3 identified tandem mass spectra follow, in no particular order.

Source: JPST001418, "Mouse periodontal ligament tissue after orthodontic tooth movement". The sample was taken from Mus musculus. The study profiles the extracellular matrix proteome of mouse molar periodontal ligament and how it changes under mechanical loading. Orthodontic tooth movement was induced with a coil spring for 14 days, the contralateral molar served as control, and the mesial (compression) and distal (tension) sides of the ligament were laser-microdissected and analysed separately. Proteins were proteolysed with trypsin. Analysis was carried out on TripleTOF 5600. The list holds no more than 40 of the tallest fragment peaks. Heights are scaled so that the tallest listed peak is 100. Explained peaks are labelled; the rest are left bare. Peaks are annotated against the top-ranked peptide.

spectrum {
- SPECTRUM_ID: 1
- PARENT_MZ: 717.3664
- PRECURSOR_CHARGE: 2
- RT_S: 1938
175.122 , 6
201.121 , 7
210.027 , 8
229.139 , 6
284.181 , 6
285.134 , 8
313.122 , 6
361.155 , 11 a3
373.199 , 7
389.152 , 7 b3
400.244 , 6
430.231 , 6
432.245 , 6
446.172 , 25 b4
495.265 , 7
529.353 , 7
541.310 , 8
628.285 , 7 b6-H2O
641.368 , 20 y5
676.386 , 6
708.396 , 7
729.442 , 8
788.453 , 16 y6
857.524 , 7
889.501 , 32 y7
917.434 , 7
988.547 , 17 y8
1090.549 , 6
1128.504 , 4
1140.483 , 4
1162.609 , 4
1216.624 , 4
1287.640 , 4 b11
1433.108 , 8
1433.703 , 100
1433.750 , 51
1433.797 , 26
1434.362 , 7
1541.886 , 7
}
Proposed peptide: [-17.0265]-QNYGVTFPIFHK
Confidence: 99%
Mods: cyclisation to pyroglutamate on the N-terminus; Precursor error: +3.0 ppm; Protein: Probable glutathione peroxidase 8 (Gpx8, Q9D7B7); Residues the ladder does not order: Q1-Y3, P8-H11

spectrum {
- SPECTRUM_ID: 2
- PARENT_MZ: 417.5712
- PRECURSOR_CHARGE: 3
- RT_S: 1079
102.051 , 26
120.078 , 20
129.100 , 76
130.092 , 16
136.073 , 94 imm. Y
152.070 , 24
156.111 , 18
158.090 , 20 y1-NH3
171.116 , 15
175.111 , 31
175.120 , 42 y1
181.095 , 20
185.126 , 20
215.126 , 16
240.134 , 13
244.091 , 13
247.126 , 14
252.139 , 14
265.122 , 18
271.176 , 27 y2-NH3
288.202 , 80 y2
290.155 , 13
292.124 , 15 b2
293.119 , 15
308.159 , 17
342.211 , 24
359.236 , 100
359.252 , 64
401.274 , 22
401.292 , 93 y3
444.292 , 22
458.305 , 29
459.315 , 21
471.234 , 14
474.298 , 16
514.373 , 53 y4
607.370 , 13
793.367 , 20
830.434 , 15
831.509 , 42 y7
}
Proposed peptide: YQKSTELLIR
Confidence: 99%
Mods: none; Precursor error: -9.0 ppm; Residues the ladder does not order: Y1-Q2, S4-E6

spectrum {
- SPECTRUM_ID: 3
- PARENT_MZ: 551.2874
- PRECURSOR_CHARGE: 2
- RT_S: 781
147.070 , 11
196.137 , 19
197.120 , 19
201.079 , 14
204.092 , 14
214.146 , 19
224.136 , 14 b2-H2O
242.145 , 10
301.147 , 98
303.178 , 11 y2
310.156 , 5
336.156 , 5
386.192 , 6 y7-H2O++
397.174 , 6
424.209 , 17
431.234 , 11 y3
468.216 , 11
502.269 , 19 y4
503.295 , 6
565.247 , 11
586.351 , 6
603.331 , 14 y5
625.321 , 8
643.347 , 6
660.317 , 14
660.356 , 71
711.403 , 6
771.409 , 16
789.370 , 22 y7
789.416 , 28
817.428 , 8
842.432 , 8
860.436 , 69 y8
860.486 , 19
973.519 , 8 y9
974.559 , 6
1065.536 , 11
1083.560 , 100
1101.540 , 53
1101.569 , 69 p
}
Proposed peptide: QLAEGTAQQR
Confidence: 99%
Mods: none; Precursor error: +2.6 ppm; Protein: Plectin (Plec, Q9QXS1); Residues the ladder does not order: E4-G5, Q9-R10